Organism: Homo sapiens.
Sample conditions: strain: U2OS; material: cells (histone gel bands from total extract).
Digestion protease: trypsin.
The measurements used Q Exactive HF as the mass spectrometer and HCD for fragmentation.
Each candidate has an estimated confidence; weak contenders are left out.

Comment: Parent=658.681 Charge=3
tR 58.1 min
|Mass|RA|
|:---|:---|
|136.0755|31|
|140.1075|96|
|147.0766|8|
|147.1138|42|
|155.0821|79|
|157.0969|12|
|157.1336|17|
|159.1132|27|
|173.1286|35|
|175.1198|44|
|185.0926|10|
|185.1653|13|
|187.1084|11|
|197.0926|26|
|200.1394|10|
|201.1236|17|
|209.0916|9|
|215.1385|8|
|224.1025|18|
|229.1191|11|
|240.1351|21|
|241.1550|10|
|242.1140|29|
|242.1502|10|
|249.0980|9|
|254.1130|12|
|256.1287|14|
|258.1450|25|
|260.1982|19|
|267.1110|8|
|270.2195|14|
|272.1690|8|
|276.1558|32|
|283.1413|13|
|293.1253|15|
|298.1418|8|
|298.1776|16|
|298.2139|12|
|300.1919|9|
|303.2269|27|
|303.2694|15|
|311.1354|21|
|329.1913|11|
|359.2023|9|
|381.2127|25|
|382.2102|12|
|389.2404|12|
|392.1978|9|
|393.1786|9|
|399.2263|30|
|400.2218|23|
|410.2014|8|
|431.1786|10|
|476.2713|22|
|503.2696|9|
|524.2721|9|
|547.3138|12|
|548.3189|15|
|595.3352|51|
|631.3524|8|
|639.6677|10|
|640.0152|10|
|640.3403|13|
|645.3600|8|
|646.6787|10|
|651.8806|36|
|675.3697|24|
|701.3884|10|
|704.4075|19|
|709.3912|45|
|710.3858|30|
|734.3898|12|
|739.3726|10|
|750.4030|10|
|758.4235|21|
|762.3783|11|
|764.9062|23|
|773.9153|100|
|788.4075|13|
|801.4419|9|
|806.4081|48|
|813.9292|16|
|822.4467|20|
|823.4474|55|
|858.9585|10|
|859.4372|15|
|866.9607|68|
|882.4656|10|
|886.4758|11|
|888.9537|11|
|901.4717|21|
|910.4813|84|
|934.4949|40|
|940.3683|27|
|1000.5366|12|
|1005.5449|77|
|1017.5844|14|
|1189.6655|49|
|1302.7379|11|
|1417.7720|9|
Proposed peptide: GPSSVEDIK[+56.0262]AKMQASIEK
Conf.: 90%
Other possibilities: none found
Theoretical neutral mass: 1973.0139 Da
Intensity explained: 57%
Bond coverage: 16 of 17
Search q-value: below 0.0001
Protein's organism: Homo sapiens
Explained peaks: 147.1138 y1+, 276.1558 y2+, 389.2404 y3+, 476.2713 y4+, 547.3138 y5+, 675.3697 y6+, 806.4081 y7+, 934.4949 y8+, 1005.5449 y9+, 503.2696 y9++, 1189.6655 y10+, 595.3352 y10++, 1302.7379 y11+, 651.8806 y11++, 1417.7720 y12+, 709.3912 y12++, 773.9153 y13++, 823.4474 y14++, 866.9607 y15++, 910.4813 y16++, 155.0821 b2+, 242.1140 b3+, 258.1450 y2-H2O+, 788.4075 y7-H2O+, 764.9062 y13-H2O++, 901.4717 y16-H2O++, 224.1025 b3-H2O+, 311.1354 b4-H2O+, 410.2014 b5-H2O+, 157.0969 internal PS-CO, 159.1132 internal SV-CO, 173.1286 internal SI-CO, 185.0926 internal PS, 187.1084 internal SV, 200.1394 internal AK, 201.1236 internal SI, 229.1191 internal VE, 270.2195 internal IK[+56.0262]-CO, 298.2139 internal IK[+56.0262], 400.2218 internal QASI, 431.1786 internal SVED